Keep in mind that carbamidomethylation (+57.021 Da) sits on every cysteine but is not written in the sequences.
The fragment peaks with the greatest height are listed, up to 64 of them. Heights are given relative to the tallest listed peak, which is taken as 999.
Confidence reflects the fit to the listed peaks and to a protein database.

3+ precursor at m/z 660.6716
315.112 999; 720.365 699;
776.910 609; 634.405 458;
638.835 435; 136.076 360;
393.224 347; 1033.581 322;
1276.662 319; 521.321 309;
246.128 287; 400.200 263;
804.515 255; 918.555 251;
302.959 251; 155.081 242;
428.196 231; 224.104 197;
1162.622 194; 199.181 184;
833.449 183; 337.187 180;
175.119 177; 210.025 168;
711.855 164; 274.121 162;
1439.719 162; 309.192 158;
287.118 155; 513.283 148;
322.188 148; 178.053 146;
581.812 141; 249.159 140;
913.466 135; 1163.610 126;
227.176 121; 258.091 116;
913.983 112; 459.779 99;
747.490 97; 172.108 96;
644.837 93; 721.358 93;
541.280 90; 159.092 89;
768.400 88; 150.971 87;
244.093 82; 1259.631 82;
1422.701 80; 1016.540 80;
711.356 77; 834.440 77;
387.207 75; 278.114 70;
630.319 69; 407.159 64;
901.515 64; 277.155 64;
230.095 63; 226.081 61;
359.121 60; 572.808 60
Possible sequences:
1. GPCIIYNEDNGIIKAFR	99%
Calculated monoisotopic mass: 1978.9935 Da
Precursor error: -0.3 ppm
Matched intensity: 86%
Cleavages seen: 15 of 16
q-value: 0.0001
Protein match: Large ribosomal subunit protein uL4 (RPL4, P36578)
Peak assignments: 136.08 = imm Y, 155.08 = b2, 175.12 = y1, 199.18 = II-CO internal, 226.08 = NE-H2O internal, 227.18 = II internal, 230.10 = PC-CO internal, 244.09 = NE internal, 246.13 = CI-CO internal, 249.16 = IY-CO internal, 258.09 = PC internal, 274.12 = CI internal, 277.16 = IY internal, 278.11 = YN internal, 287.12 = a3, 309.19 = y5-NH3 2+, 315.11 = b3, 322.19 = y2, 359.12 = NED internal, 387.21 = CII internal, 393.22 = y3, 400.20 = a4, 407.16 = YNE internal, 428.20 = b4, 459.78 = y8 2+, 513.28 = a5, 521.32 = y4, 541.28 = b5, 572.81 = y10-H2O 2+, 581.81 = y10 2+, 630.32 = y11-NH3 2+, 634.41 = y5, 638.84 = y11 2+, 711.36 = y12-H2O 2+, 711.86 = y12-NH3 2+, 720.37 = y12 2+, 747.49 = y6, 768.40 = y13-NH3 2+, 776.91 = y13 2+, 804.52 = y7, 833.45 = y14 2+, 901.52 = y8-NH3, 913.47 = y15 2+, 918.56 = y8, 1016.54 = y9-NH3, 1033.58 = y9, 1162.62 = y10, 1259.63 = y11-NH3, 1276.66 = y11, 1422.70 = y12-NH3, 1439.72 = y12

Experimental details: Species of origin: Homo sapiens. The sample: strain: HEK293; material: cells; extract: FLAG immunoprecipitation. Proteolysis: trypsin. Instrument: Q Exactive HF (fragmentation by HCD).